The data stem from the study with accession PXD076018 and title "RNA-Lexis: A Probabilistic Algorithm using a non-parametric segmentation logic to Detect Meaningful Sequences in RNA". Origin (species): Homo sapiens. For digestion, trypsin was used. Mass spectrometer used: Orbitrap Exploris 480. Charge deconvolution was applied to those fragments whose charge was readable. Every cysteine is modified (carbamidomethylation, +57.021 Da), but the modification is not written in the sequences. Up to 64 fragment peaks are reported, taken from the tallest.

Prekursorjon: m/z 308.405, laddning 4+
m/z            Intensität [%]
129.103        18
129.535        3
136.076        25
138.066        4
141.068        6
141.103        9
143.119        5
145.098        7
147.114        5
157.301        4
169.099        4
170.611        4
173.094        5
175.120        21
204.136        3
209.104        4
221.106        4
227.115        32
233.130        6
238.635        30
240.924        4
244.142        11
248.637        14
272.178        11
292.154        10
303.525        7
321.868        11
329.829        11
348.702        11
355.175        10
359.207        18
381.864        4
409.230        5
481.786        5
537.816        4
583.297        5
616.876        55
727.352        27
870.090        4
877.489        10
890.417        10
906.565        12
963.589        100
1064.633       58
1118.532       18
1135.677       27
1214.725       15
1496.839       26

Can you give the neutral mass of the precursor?
The expression (m/z − 1.00728) × 4 evaluates to 1229.591 Da.

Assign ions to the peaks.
[(136.076, "imm. Y"), (175.120, "y1"), (227.115, "b2-NH3"), (244.142, "b2"), (248.637, "y4 2+"), (272.178, "y2"), (292.154, "y5 2+"), (329.829, "y9 3+"), (355.175, "y7-H2O 2+"), (359.207, "y3"), (381.864, "y10 3+"), (583.297, "y5"), (727.352, "y7"), (890.417, "y8")]

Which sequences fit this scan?
  SRPYGSSHSPR: almost certain